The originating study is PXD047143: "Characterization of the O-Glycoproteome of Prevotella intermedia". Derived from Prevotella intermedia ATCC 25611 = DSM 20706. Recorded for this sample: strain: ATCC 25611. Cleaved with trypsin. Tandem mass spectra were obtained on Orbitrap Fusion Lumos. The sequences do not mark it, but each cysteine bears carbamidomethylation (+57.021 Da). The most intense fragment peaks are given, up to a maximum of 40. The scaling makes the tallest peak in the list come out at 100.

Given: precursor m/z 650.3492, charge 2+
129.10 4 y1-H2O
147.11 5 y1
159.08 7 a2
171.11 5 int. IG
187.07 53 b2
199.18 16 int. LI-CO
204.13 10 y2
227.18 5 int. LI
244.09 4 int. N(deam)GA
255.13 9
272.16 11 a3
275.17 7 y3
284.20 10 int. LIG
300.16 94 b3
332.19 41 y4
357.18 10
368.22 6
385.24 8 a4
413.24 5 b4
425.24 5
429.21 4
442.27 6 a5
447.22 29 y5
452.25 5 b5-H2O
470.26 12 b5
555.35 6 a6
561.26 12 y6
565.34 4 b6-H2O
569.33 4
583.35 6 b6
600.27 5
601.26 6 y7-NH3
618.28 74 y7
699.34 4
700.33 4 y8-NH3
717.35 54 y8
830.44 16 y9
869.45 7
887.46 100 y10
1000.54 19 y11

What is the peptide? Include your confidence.
- GELIGLVGNN(deam)GAGK (prob. 99%)

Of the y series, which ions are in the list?
y1, y2, y3, y4, y5, y6, y7, y8, y9, y10 and y11.

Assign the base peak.
m/z 887.46: y10, the last 10 residues (GLVGNNGAGK), charge 1+.

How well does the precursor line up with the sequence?
By calculation the m/z is 650.3488, which means an error of +0.6 ppm.